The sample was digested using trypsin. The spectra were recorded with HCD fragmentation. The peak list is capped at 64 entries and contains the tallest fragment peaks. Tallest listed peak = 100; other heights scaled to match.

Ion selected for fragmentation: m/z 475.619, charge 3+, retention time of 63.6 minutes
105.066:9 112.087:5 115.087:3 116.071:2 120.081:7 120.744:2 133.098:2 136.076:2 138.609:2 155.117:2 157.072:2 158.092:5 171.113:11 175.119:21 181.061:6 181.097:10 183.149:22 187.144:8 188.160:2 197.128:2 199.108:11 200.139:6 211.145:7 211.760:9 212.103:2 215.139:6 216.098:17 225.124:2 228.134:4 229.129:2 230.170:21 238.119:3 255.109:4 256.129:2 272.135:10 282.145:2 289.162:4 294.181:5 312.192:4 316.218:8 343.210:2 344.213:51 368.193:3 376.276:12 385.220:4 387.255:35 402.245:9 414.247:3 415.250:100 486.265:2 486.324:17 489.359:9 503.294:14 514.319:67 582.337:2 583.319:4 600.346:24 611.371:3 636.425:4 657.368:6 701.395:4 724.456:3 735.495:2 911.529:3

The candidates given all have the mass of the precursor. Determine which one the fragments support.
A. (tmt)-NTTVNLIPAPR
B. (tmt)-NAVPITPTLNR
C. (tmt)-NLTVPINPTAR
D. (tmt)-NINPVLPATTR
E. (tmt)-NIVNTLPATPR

Candidate B, (tmt)-NAVPITPTLNR. Matching b and y ions: 3 for A, 12 for B, 2 for C, 2 for D and 2 for E.

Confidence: almost certain, 99%
Identified fragments: y_1 (175.119), y_2 (289.162), y_3 (402.245), y_4 (503.294), y_5 (600.346), y_6 (701.395), y_8 (911.529), b_1 (344.213), b_2 (415.250), b_3 (514.319), b_4 (611.371), b_5 (724.456), y_1-17 (158.092), y_2-17 (272.135), y_3-17 (385.220), y_4-17 (486.265), y_5-18 (582.337), y_5-17 (583.319), a_1 (316.218), a_2 (387.255), a_3 (486.324), AV internal (171.113), TP-18 internal (181.097), PI-28 internal (183.149), IT-28 internal (187.144), VP internal (197.128), TP internal (199.108), LN-28 internal (200.139), PI internal (211.145), IT internal (215.139), LN internal (228.134), PIT-18 internal (294.181), PIT internal (312.192), Imm-R-17 (112.087), tag ion (230.170)